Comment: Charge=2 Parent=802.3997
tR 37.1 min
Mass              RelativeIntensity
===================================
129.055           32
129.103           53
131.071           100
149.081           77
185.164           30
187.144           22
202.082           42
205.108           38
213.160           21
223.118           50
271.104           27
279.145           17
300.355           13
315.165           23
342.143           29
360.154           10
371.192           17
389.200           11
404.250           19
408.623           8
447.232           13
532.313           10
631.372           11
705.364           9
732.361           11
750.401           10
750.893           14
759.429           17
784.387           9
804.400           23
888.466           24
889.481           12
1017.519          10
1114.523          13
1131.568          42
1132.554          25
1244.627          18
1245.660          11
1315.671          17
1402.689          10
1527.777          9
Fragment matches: 129.10 = y1-H2O, 1131.57 = y10, 202.08 = b2, 342.14 = b4-H2O, 271.10 = b3-H2O, 888.47 = y8, 315.17 = internal VQS, 404.25 = y4, 1244.63 = y11, 1315.67 = y12, 759.43 = y7, 1114.52 = y10-NH3, 631.37 = y6, 360.15 = b4, 1017.52 = y9, 532.31 = y5
Interpretation: NSSALNEEQVQSGIK
Confidence in the match: 0.99
Not ruled out: none
Mods: none | Molecular formula: C65H110N20O27 | Theoretical neutral mass: 1602.7849 Da | Matched intensity: 38% | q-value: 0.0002 | Protein: 26S protease regulatory subunit 8, putative (PF3D7_1248900, Q8I4U5) | Organism: Plasmodium falciparum | Order not shown by the fragments: N1-S2, S12-K15

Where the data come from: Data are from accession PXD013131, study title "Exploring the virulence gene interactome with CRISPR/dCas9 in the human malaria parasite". Sample origin: Plasmodium falciparum 3D7. The study identifies proteins associated with var virulence gene regulatory elements in Plasmodium falciparum by targeting a tagged, catalytically inactive Cas9 to var promoters or introns, cross-linking, and immunoprecipitating chromatin for label-free proteomics. A non-targeted dCas9 strain served as background control, with replicate immunoprecipitations per strain. Sample conditions: strain: 3D7. The digest was prepared with trypsin. For these measurements the instrument was Q Exactive HF-X and fragmentation was done by HCD.